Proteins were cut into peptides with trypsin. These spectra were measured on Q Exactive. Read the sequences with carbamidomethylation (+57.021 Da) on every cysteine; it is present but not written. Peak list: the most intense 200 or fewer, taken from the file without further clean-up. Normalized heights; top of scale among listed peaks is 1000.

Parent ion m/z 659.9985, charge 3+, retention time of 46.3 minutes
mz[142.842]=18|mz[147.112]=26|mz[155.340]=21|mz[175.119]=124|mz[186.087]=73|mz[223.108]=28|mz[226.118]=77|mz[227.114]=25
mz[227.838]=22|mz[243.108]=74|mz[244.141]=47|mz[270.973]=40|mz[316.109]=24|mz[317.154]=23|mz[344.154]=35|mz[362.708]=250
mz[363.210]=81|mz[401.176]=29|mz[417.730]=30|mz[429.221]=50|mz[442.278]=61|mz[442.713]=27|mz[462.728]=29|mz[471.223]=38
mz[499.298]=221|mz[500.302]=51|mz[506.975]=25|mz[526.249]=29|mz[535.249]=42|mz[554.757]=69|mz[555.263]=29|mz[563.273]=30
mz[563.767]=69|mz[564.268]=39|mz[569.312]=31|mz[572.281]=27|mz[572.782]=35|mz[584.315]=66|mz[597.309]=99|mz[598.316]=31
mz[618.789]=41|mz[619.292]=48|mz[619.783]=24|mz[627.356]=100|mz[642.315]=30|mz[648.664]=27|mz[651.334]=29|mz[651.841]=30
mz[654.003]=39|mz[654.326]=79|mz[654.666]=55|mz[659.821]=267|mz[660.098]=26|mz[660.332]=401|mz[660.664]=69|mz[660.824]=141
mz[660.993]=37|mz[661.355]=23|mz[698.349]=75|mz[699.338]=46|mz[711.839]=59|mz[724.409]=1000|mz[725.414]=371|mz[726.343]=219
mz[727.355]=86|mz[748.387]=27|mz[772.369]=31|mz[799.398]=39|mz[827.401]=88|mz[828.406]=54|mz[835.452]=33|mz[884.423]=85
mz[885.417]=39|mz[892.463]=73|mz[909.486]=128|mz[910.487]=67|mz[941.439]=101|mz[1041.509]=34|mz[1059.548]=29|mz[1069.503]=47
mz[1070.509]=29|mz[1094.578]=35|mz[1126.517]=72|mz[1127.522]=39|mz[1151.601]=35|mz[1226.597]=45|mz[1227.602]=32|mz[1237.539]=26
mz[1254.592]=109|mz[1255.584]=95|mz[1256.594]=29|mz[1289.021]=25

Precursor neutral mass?
From (m/z − 1.00728) × 3 we get 1976.974 Da.

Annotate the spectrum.
175.119	y1
186.087	internal QG
226.118	internal QP
227.114	b2-NH3
243.108	internal GGQ
244.141	b2
344.154	internal TGGQ
362.708	y7²⁺
363.210	y7²⁺+i
429.221	b4
442.278	y4
442.713	b9²⁺
471.223	b10²⁺
499.298	y5
500.302	y5+i
526.249	b11-H2O²⁺
535.249	b11²⁺
554.757	b12-H2O²⁺
555.263	b12-H2O²⁺+i
563.767	b12²⁺
564.268	b12²⁺+i
569.312	a6
597.309	b6
598.316	b6+i
618.789	b13-H2O²⁺
619.292	b13-H2O²⁺+i
627.356	y6
654.003	precursor-H2O³⁺
654.326	precursor-NH3³⁺
654.666	precursor-NH3³⁺+i
724.409	y7
725.414	y7+i
726.343	b7
827.401	b8
828.406	b8+i
835.452	y8-NH3
884.423	b9
892.463	y9-NH3
909.486	y9
910.487	y9+i
941.439	b10
1041.509	a11
1069.503	b11
1070.509	b11+i
1094.578	y11
1126.517	b12
1127.522	b12+i
1151.601	y12
1237.539	b13-NH3
1254.592	b13

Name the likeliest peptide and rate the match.
SRQGPAETGGQGQPQGPGLR (0.99)

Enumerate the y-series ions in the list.
y1, y4, y5, y6, y7, y9, y11 and y12.

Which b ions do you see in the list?
b2, b4, b6, b7, b8, b9, b10, b11, b12 and b13.

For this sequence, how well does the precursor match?
That is an error of -2.0 ppm, since the calculated m/z is 659.9998.